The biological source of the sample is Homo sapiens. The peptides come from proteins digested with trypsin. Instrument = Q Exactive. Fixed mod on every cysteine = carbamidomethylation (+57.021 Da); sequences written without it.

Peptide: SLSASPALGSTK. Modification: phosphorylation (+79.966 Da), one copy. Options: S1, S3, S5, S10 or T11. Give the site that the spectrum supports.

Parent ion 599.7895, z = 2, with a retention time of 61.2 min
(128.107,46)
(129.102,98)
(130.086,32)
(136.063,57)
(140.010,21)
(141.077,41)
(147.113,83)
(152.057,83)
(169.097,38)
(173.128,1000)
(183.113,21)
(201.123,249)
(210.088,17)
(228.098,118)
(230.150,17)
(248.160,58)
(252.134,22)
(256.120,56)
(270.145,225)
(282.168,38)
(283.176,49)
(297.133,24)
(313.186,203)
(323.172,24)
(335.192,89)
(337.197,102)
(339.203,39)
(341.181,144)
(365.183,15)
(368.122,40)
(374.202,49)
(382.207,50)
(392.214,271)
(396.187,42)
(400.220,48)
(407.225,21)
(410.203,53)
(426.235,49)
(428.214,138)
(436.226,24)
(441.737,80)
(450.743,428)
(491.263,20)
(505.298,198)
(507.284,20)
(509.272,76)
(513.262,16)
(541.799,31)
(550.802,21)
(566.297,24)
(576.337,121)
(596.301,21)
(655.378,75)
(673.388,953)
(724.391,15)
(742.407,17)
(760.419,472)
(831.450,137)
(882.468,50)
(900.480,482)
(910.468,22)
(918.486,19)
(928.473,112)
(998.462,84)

The evidence from b2 at 201.123 and y10 at 998.462 fits S3 and not S1. S3 accounts for b3 at 368.122, y8 at 760.419 and y9 at 831.450, which S5 cannot do. There is a fit between y4 at 392.214, y7 at 673.388 and y8 at 760.419 and S3, and none between y4 at 392.214, y7 at 673.388 and y8 at 760.419 and S10. The site is S3, and the peptide is written SLS[+79.9663]ASPALGSTK.

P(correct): 99%
Peak annotations: y1-H2O at 129.10; y1-NH3 at 130.09; y1 at 147.11; internal PA at 169.10; a2 at 173.13; b2-H2O at 183.11; b2 at 201.12; y2-H2O at 230.15; y2 at 248.16; b3-H3PO4 at 270.15; y3 at 335.19; y7^2 at 337.20; internal PALG at 339.20; b4-H3PO4 at 341.18; b3 at 368.12; y4-H2O at 374.20; y4 at 392.21; y9-H2O^2 at 407.23; internal PALGS at 426.24; b5-H3PO4 at 428.21; y10-H3PO4^2 at 450.74; y5 at 505.30; y11-H3PO4^2 at 507.28; parent-H3PO4^2 at 550.80; y6 at 576.34; b7-H3PO4 at 596.30; y7-H2O at 655.38; y7 at 673.39; y8-H2O at 742.41; y8 at 760.42; y9 at 831.45; y10-H3PO4 at 900.48; y10 at 998.46